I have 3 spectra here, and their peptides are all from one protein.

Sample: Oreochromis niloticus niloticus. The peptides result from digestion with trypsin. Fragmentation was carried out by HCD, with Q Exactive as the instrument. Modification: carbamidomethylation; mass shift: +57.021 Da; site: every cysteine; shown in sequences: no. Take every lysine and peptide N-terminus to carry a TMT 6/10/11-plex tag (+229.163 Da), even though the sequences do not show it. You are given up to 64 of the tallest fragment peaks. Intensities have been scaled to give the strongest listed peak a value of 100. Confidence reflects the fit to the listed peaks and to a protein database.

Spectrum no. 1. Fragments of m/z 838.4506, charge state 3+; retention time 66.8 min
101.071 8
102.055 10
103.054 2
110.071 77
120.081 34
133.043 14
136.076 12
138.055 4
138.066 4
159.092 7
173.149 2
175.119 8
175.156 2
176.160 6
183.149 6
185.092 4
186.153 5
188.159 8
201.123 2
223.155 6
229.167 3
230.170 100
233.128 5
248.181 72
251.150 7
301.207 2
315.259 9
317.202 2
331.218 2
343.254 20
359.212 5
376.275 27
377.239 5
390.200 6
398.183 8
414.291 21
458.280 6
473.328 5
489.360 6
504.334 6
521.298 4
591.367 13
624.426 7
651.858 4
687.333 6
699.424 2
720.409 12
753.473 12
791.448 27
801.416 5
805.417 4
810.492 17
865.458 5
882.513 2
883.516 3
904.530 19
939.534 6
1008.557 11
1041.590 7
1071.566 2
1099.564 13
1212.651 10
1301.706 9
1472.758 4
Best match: IAPLEEGCLPYHLAESQK - 99%
Labelled peaks: intact tag = 230.170; H immonium = 110.071; y1+ = 376.275; y5+ = 791.448; b2+ = 414.291; b1+ = 343.254; y6+ = 904.530; C(cam) immonium = 133.043; b8+ = 1099.564; y3+ = 591.367; y4+ = 720.409; Y immonium = 136.076; b5+ = 753.473; E immonium = 102.055; b9+ = 1212.651; y9+ = 1301.706; a1+ = 315.259; Q immonium = 101.071; internal PYH = 398.183; internal HL = 251.150; y7+ = 1041.590; b4+ = 624.426; y2+ = 504.334; b7+ = 939.534; internal HL-CO = 223.155; y7++ = 521.298; b12++ = 805.417; b11+ = 1472.758; b6+ = 882.513; a8+ = 1071.566

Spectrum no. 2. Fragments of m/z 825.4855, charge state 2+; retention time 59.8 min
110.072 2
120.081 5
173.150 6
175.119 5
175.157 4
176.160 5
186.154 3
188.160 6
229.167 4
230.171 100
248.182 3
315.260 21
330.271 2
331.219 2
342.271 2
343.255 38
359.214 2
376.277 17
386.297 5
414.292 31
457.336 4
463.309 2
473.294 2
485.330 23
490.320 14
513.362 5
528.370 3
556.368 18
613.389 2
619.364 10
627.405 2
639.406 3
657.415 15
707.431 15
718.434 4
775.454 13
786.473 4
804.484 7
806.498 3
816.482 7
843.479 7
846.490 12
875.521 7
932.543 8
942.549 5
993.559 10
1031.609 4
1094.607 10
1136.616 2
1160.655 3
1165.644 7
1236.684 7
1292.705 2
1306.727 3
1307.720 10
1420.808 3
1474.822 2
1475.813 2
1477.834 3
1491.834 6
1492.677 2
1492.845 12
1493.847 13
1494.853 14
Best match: LAAATFAGVENK - 99%
Labelled peaks: intact tag = 230.171; b1+ = 343.255; b2+ = 414.292; b3+ = 485.330; a1+ = 315.260; b4+ = 556.368; y1+ = 376.277; b5+ = 657.415; y2+ = 490.320; y5+ = 775.454; y6+ = 846.490; y7+ = 993.559; y3+ = 619.364; y11+ = 1307.720; y8+ = 1094.607; b8+ = 932.543; b7+ = 875.521; b6+ = 804.484; y9+ = 1165.644; p-H2O++ = 816.482; y10+ = 1236.684; a2+ = 386.297; F immonium = 120.081; b6-H2O+ = 786.473; b9+ = 1031.609; a3+ = 457.336; y4+ = 718.434; b5-H2O+ = 639.406; b10+ = 1160.655; a4+ = 528.370; y2-NH3+ = 473.294

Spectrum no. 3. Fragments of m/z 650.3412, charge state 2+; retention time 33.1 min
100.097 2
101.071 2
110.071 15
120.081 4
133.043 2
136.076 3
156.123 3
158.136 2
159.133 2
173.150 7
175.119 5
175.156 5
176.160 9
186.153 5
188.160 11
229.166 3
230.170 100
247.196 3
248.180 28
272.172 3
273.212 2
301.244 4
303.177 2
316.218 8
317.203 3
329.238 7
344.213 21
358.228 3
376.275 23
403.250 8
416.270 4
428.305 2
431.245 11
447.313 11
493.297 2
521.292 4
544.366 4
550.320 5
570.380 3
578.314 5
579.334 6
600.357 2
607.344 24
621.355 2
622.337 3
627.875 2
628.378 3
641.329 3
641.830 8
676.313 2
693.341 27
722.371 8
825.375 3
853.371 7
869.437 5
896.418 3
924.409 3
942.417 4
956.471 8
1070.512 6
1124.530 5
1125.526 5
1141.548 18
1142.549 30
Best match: NSFDCAK - 99%
Labelled peaks: intact tag = 230.170; b4+ = 693.341; y3+ = 607.344; y1+ = 376.275; b1+ = 344.213; b2+ = 431.245; y2+ = 447.313; y6+ = 956.471; a2+ = 403.250; p-NH3++ = 641.830; y4+ = 722.371; a1+ = 316.218; b5+ = 853.371; y5+ = 869.437; b3+ = 578.314; a3+ = 550.320; F immonium = 120.081; b6+ = 924.409; a5+ = 825.375; a6+ = 896.418; b4-NH3+ = 676.313; C(cam) immonium = 133.043

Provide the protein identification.
Solute carrier family 25 member 12 (SLC25A12, A0A669BUA4).

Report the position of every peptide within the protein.
IAPLEEGCLPYHLAESQK (307-324), NSFDCAK (385-391), LAAATFAGVENK (655-666).

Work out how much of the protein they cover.
Of 689 residues, they cover 37 (5%).